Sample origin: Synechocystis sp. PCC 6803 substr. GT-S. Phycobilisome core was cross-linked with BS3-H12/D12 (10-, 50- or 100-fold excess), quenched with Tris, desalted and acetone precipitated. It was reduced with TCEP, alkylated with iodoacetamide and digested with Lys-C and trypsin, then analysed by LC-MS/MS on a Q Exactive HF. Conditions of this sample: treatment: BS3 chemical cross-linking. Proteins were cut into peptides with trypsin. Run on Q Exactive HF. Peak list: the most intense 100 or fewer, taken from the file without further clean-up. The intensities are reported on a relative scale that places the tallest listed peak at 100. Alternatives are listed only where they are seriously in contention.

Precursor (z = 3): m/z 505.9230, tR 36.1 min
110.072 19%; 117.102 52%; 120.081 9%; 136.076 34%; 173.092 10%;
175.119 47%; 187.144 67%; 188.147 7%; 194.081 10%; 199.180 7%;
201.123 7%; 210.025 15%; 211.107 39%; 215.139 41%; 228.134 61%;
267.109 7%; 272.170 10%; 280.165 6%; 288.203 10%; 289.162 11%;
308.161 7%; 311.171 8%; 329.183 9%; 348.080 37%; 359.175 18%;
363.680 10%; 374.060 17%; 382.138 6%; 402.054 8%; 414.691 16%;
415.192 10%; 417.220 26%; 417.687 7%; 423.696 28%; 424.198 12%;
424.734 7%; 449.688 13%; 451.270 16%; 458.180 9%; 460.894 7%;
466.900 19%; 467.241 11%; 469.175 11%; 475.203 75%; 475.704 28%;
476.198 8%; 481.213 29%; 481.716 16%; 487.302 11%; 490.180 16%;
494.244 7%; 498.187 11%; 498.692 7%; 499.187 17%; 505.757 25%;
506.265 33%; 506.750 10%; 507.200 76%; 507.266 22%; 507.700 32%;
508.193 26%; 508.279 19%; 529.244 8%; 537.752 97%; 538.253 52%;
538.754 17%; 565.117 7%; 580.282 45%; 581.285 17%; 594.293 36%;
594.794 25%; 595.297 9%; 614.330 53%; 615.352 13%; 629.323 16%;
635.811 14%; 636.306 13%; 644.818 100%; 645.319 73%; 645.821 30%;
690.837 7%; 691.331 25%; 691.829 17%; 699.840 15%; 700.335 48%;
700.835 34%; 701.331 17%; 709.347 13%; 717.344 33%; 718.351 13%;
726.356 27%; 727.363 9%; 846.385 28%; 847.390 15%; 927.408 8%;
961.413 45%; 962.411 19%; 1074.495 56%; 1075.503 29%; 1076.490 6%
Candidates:
1. VQTILDEHYQNR (confidence 0.99)
Modifications: none | Formula: C65H102N20O22 | Precursor error: -0.4 ppm | Matched intensity: 59% | Backbone bonds with an ion: 10 of 11 | Protein match: D-alanyl-D-alanine carboxypeptidase (slr1924, P74474) | Protein positions: 31-42 | Order not fixed by the main ion series: V1-Q2
Fragment assignments: 175.119 y1+ | 289.162 y2+ | 417.220 y3+ | 580.282 y4+ | 717.344 y5+ | 359.175 y5++ | 846.385 y6+ | 423.696 y6++ | 961.413 y7+ | 481.213 y7++ | 1074.495 y8+ | 537.752 y8++ | 594.293 y9++ | 644.818 y10++ | 228.134 b2+ | 329.183 b3+ | 414.691 y6-H2O++ | 529.244 y8-NH3++ | 635.811 y10-H2O++ | 699.840 y11-H2O++ | 700.335 y11-NH3++ | 211.107 b2-NH3+ | 311.171 b3-H2O+ | 187.144 internal TI-CO | 215.139 internal TI | 267.109 internal EH | 382.138 internal DEH | 110.072 immonium H | 136.076 immonium Y | 188.147 internal TI-CO iso1 | 415.192 y6-H2O++ iso1 | 424.198 y6++ iso1 | 481.716 y7++ iso1 | 538.253 y8++ iso1 | 538.754 y8++ iso2 | 581.285 y4+ iso1 | 594.794 y9++ iso1 | 595.297 y9++ iso2 | 645.319 y10++ iso1 | 645.821 y10++ iso2 | 700.835 y11-NH3++ iso1 | 701.331 y11-NH3++ iso2 | 718.351 y5+ iso1 | 847.390 y6+ iso1 | 962.411 y7+ iso1 | 1075.503 y8+ iso1